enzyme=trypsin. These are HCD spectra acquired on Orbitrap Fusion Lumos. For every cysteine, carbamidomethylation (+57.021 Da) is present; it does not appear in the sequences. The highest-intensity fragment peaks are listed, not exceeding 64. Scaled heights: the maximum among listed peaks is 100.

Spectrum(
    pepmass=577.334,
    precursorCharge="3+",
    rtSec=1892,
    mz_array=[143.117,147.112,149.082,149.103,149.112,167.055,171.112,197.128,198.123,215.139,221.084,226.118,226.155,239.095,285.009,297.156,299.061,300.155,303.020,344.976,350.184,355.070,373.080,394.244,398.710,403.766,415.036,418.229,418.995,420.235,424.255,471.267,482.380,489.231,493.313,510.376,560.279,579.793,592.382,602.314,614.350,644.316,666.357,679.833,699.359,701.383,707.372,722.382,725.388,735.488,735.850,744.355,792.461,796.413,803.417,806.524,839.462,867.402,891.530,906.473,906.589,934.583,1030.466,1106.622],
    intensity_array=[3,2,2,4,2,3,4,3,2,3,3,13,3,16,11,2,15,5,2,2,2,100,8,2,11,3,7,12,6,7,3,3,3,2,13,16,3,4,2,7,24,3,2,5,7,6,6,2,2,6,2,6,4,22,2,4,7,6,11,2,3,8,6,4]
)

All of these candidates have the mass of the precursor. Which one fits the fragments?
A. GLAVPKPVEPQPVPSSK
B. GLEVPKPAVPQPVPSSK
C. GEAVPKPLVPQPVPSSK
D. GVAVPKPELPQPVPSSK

B. How many b and y ions match? 7 for A, 10 for B, 7 for C and 7 for D.

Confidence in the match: near certain, 99%
Ions assigned:
y1 147.112
y4 418.229
y6 614.350
y8 839.462
y8++ 420.235
y11 1106.622
b2 171.112
b3 300.155
b8 792.461
b9 891.530
y7-NH3 725.388
a2 143.117
Apparently also in the isolation window: KSSGEIVYCGQVFEK (3+), giving b5 489.231, b6 602.314, b7 701.383, y6 707.372, y7 867.402, y8 1030.466